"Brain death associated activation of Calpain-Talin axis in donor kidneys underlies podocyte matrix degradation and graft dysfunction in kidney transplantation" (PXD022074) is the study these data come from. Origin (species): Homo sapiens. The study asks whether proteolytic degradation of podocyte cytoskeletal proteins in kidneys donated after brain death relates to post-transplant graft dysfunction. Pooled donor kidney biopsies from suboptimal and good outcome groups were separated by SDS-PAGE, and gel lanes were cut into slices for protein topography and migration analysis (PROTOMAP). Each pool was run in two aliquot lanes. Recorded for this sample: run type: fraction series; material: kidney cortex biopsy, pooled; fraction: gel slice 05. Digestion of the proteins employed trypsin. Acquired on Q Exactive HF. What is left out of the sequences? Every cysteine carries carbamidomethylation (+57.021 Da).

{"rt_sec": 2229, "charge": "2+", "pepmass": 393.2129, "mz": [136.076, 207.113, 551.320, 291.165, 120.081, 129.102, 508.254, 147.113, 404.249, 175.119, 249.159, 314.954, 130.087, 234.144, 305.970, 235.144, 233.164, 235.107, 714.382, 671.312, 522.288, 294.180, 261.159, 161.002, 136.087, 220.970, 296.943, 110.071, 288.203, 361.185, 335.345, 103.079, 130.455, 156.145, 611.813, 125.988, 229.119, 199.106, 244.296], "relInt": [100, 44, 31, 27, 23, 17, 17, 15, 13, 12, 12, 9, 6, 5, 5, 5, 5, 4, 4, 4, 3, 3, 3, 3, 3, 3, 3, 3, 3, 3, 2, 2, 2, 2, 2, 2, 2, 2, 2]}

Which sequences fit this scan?
AYFLGSK, probability 0.99

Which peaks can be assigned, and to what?
120.081 [F immonium]; 129.102 [y1-H2O]; 130.087 [y1-NH3]; 136.076 [Y immonium]; 147.113 [y1]; 207.113 [a2]; 233.164 [int. FL-CO]; 234.144 [y2]; 235.107 [b2]; 261.159 [int. FL]; 291.165 [y3]; 404.249 [y4]; 551.320 [y5]; 714.382 [y6]